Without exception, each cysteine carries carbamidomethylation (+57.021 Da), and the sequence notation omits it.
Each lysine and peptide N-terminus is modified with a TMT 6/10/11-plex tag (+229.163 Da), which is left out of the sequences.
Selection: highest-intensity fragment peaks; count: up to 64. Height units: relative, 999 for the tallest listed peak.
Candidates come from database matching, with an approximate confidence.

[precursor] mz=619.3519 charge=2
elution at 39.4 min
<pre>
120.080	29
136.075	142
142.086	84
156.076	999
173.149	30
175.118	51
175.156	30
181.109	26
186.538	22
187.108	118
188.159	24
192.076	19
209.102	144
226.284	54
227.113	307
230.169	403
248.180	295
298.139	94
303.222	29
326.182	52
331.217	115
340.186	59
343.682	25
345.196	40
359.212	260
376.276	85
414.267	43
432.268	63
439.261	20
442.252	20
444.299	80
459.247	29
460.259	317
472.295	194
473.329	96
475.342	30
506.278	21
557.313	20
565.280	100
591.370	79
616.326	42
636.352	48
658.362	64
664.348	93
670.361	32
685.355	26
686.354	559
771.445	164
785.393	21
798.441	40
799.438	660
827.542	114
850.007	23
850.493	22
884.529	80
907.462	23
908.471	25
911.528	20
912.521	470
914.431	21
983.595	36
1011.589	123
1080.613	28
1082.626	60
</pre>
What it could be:
1. TEPELLVAH [99%]
Modifications: only the fixed ones
Chemical formula: C53[13C]4H93N12[15N]O17
Calculated monoisotopic mass: 1236.6917 Da
Mass error: -2.0 ppm
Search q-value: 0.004
Taxon: Homo sapiens
Measured neutral mass: 1236.689 Da
Peptide ends: one end was not made by the enzyme
Residues the ladder does not order: none
Peak assignments: 156.08: y1, 209.10: y2-H2O, 227.11: y2, 230.17: intact tag, 303.22: a1, 326.18: y3, 331.22: b1, 340.19: internal PEL, 432.27: a2, 439.26: y4, 442.25: b2-H2O, 460.26: b2, 557.31: b3, 658.36: a4, 686.35: b4, 771.45: a5, 799.44: b5, 884.53: a6, 912.52: b6, 983.60: a7, 1011.59: b7, 1082.63: b8

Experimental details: Derived from Homo sapiens. Experimental condition: strain: SaOS-2; material: osteosarcoma cells; tmt mix: MST4 overexpression and empty vector control, three replicates each. Digested with trypsin. Mass spectrometer: Orbitrap Fusion. Fragmentation method: HCD.